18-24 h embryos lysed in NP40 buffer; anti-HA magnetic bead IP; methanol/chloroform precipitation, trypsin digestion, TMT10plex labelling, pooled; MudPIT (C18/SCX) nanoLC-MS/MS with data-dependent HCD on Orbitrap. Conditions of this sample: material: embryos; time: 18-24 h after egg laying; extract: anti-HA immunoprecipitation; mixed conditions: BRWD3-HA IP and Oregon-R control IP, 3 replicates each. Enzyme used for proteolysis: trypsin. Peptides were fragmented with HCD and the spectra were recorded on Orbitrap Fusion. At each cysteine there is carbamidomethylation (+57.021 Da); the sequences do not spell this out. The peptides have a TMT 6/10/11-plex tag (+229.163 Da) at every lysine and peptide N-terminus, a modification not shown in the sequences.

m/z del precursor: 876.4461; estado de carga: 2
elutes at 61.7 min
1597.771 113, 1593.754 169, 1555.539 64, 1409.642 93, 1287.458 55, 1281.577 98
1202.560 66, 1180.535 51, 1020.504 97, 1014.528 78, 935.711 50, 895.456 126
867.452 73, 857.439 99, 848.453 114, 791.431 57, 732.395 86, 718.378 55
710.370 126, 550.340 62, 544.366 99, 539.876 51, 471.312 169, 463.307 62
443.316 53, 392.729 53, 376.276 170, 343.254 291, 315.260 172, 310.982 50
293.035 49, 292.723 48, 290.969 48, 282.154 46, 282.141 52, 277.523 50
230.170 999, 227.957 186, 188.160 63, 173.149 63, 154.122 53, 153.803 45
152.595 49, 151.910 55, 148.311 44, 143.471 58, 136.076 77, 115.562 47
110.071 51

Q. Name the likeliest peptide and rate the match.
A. IQTCYFCSSK (99%)

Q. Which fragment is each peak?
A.
- 136.08: immonium Y
- 230.17: whole tag
- 315.26: a1+
- 343.25: b1+
- 376.28: y1+
- 443.32: a2+
- 463.31: y2+
- 471.31: b2+
- 544.37: a3+
- 550.34: y3+
- 710.37: y4+
- 732.40: b4+
- 857.44: y5+
- 895.46: b5+
- 1020.50: y6+
- 1180.54: y7+
- 1202.56: b7+
- 1281.58: y8+
- 1409.64: y9+

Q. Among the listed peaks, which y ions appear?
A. y1, y2, y3, y4, y5, y6, y7, y8 and y9.

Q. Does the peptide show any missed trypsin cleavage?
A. No.

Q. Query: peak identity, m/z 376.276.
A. m/z 376.276 is assigned as y1+, that is, the last residue (K), charge 1+.